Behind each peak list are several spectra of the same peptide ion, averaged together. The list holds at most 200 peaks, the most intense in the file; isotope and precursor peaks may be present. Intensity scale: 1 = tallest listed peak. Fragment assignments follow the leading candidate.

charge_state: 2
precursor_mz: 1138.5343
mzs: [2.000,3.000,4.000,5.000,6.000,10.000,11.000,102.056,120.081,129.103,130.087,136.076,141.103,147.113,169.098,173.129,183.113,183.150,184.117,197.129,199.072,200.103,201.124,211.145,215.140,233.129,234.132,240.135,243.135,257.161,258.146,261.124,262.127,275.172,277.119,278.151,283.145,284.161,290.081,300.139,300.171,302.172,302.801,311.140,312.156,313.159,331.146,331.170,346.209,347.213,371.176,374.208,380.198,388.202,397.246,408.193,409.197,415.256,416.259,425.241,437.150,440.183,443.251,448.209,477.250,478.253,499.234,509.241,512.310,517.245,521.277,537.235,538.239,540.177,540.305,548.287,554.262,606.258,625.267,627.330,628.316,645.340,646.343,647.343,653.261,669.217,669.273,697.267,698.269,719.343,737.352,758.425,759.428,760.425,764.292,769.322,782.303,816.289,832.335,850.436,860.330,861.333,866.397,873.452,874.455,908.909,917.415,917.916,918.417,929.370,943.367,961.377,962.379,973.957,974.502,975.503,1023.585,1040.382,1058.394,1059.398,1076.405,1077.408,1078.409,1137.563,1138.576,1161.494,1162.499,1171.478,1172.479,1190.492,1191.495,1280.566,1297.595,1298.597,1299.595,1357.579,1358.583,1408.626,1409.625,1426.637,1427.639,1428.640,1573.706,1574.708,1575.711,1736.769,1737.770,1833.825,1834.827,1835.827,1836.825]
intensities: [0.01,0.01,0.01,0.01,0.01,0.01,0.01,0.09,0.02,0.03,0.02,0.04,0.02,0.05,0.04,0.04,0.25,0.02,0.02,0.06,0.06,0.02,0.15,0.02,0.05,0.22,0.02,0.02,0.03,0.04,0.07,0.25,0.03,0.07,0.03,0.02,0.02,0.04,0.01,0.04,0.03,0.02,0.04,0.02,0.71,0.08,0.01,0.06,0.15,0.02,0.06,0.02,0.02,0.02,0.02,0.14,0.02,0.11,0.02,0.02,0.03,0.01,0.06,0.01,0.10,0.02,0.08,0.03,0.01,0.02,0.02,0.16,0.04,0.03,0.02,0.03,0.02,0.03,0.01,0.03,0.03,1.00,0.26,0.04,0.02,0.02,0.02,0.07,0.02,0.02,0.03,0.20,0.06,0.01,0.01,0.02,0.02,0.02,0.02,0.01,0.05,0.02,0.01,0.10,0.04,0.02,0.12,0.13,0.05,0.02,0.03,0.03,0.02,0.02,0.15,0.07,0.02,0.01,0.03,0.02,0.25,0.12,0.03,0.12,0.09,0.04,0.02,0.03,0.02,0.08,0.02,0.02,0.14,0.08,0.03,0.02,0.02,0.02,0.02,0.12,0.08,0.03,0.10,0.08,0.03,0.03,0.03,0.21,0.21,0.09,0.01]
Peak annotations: 102.056 -> immonium E; 120.081 -> immonium F; 129.103 -> y1-18; 130.087 -> y1-17; 136.076 -> immonium Y; 141.103 -> PA-28 internal; 147.113 -> y1; 169.098 -> PA internal; 173.129 -> a2; 183.113 -> b2-18; 183.150 -> IP-28 internal; 184.117 -> b2-18 13C; 200.103 -> AQ internal; 201.124 -> b2; 211.145 -> IP internal; 215.140 -> EI-28 internal; 233.129 -> PY-28 internal; 234.132 -> PY-28 internal 13C; 243.135 -> EI internal; 257.161 -> y2-18; 258.146 -> y2-17; 261.124 -> PY internal; 262.127 -> PY internal 13C; 275.172 -> y2; 277.119 -> FE internal; 283.145 -> YF-28 internal; 290.081 -> EC[Carbamidomethyl] internal; 300.139 -> PAM internal; 302.172 -> a3; 311.140 -> YF internal; 312.156 -> b3-18; 313.159 -> b3-18 13C; 331.146 -> MAQ internal; 346.209 -> y3; 347.213 -> y3 13C; 371.176 -> PAMA internal; 374.208 -> IPY internal; 408.193 -> PYF internal; 409.197 -> PYF internal 13C; 415.256 -> a4; 416.259 -> a4 13C; 425.241 -> b4-18; 437.150 -> FEC[Carbamidomethyl] internal; 440.183 -> YFE internal; 443.251 -> b4; 477.250 -> y4; 478.253 -> y4 13C; 499.234 -> PAMAQ internal; 512.310 -> a5; 521.277 -> IPYF internal; 537.235 -> PYFE internal; 538.239 -> PYFE internal 13C; 540.177 -> C[Carbamidomethyl]YTD internal; 540.305 -> b5; 548.287 -> y5; 628.316 -> y6-17; 645.340 -> y6; 646.343 -> y6 13C; 647.343 -> y6 13C2; 697.267 -> PYFEC[Carbamidomethyl] internal; 698.269 -> PYFEC[Carbamidomethyl] internal 13C; 758.425 -> y7; 759.428 -> y7 13C; 760.425 -> y7 13C2; 850.436 -> b7; 860.330 -> PYFEC[Carbamidomethyl]Y internal; 861.333 -> PYFEC[Carbamidomethyl]Y internal 13C; 873.452 -> y8; 874.455 -> y8 13C; 908.909 -> y15-17^2; 917.415 -> y15^2; 917.916 -> y15^2 13C; 918.417 -> y15^2 13C2; 973.957 -> y16^2; 974.502 -> y9; 975.503 -> y9 13C; 1280.566 -> y11-17; 1297.595 -> y11; 1298.597 -> y11 13C; 1299.595 -> y11 13C2; 1408.626 -> y12-18; 1409.625 -> y12-18 13C; 1426.637 -> y12; 1427.639 -> y12 13C; 1428.640 -> y12 13C2; 1573.706 -> y13; 1574.708 -> y13 13C; 1575.711 -> y13 13C2; 1736.769 -> y14; 1737.770 -> y14 13C; 1833.825 -> y15; 1834.827 -> y15 13C; 1835.827 -> y15 13C2; 1836.825 -> y15 13C3
Sequence: LSEIPYFEC[Carbamidomethyl]YTDIPAMAQK
Conf.: confident
Alternatives: none
Formula: C103H154N22O32S2 | Calculated mass: 2275.0541 Da | Share of listed intensity explained: 81% | Cleavages seen: 16 of 18 | Residues whose order the peaks leave open: L1-S2, C9-Y10

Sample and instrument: The sample comes from Escherichia coli. The spectra were recorded with HCD fragmentation.